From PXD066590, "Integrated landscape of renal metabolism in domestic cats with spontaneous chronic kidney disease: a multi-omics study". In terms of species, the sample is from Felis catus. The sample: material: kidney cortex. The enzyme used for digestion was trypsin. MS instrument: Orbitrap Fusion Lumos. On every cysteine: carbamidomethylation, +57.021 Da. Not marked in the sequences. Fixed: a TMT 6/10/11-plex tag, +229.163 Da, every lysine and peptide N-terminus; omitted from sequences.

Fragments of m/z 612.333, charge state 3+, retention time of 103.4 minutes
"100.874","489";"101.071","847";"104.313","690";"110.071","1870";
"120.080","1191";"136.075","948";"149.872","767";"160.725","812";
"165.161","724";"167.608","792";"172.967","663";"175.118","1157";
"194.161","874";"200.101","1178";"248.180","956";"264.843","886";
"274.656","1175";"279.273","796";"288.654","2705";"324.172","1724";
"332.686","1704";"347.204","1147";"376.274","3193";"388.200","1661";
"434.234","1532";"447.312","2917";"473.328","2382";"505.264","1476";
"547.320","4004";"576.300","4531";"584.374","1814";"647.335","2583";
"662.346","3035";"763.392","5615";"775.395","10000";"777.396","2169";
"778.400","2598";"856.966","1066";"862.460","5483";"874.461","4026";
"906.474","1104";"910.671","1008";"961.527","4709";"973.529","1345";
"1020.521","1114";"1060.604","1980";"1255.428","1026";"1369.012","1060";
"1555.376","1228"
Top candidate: AM[Oxidation]GAAQVVVTDLSATR, 0.99
Chemical formula: C74[13C]4H136N21[15N]O26S
Theoretical neutral mass: 1833.9821 Da
Backbone bonds with an ion: 12 of 15
Taxon: Felis catus
Measured neutral mass: 1833.977 Da
Order not shown by the fragments: A1-G3, A14-T15
Peak annotations: 101.071 [immonium Q]; 175.118 [y1]; 200.101 [int AQ]; 347.204 [y3]; 434.234 [y4]; 505.264 [b3]; 547.320 [y5]; 576.300 [b4]; 647.335 [b5]; 662.346 [y6]; 763.392 [y7]; 775.395 [b6]; 862.460 [y8]; 874.461 [b7]; 961.527 [y9]; 973.529 [b8]; 1060.604 [y10]